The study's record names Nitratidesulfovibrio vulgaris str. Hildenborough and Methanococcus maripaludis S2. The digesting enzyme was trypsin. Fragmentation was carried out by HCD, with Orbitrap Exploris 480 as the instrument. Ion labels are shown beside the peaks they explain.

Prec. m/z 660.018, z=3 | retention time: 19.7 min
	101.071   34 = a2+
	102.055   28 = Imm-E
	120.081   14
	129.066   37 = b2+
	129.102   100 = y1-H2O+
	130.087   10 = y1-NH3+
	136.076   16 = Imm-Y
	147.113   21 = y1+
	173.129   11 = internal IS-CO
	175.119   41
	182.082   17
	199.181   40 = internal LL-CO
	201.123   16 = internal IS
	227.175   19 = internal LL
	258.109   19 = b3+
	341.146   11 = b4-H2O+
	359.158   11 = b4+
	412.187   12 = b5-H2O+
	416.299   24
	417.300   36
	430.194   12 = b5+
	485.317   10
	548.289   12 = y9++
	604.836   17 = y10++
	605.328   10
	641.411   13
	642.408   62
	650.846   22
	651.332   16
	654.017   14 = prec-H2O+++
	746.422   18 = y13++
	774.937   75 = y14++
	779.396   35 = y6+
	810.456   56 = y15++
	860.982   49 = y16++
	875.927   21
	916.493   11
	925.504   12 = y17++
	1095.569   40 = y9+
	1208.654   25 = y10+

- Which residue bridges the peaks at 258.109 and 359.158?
  The gap equals 101.049 and corresponds to threonine (T), which has a residue mass of 101.048.

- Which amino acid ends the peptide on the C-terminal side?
  Residue: lysine (K).

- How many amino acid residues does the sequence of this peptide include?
  19 residues long.

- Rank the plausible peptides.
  {"GAETAGGLLISTKPEYKDK": "fairly high"}

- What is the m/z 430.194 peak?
  Peak at m/z 430.194, assigned b5+: the first 5 residues (GAETA), charge 1+.